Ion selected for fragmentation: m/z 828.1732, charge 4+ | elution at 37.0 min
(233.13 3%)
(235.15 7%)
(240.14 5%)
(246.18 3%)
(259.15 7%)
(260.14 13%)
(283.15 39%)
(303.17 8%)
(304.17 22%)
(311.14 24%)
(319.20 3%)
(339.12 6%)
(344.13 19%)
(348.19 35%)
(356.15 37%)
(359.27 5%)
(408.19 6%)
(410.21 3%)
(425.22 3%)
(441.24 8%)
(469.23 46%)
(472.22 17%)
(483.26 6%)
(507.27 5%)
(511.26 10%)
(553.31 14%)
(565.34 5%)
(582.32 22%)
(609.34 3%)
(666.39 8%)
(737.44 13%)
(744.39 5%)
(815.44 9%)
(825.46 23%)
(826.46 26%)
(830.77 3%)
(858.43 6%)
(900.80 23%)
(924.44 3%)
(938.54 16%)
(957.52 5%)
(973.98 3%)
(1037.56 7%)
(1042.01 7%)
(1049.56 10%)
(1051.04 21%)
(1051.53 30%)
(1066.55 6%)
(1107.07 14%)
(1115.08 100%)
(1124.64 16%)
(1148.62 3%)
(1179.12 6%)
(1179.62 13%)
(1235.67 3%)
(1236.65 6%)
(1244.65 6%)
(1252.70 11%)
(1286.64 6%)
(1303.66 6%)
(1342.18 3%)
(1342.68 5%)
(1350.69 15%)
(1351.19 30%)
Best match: SIFYVPDMKPSMFDVSRELGSSVALYSRK
Match probability: 90%
Lower-ranked matches: nothing close
Mods: none | Molecular formula: C149H233N37O44S2 | Calculated mass: 3308.6574 Da | Mass error: +1.9 ppm | Matched intensity: 47% | From protein: Heat shock protein 75 kDa, mitochondrial (TRAP1, Q12931) | Protein positions: 341-369 | Protein's organism: Homo sapiens
Annotated peaks:
344.13 PDM internal
348.19 b3
410.21 FYV internal
472.22 PDMK internal
483.26 a4
507.27 FYVP internal
511.26 b4
553.31 y4
582.32 y11-NH3²⁺
666.39 y5
737.44 y6
826.46 y15²⁺
858.43 b23³⁺
900.80 y24³⁺
957.52 y17²⁺
1066.55 y19²⁺
1115.08 y20²⁺
1179.12 y21²⁺
1179.62 y21²⁺ M+1
1244.65 y22²⁺
1342.18 y24-NH3²⁺
1342.68 y24-NH3²⁺ M+1
1350.69 y24²⁺
1351.19 y24²⁺ M+1

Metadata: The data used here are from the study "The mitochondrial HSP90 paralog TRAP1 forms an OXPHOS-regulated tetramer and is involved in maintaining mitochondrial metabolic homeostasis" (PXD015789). This sample is of Homo sapiens origin. The study maps the interactome of the mitochondrial HSP90 paralog TRAP1 in HEK293T cells to see how its ATPase activity affects binding to mitochondrial proteins. Wild-type TRAP1 and ATPase mutants (low-activity E115A/R402A, hyperactive ΔStrap), plus GST-tagged TRAP1 and GST alone, were used as baits on mitochondrial lysates. Triplicate pull-downs were compared with duplicate controls. The sample: strain: HEK293T; material: mitochondrial lysate pull-down; treatment: bait: TRAP1 wild type. Proteolytic enzyme: trypsin. The spectra come from Q Exactive, and fragmentation was by HCD.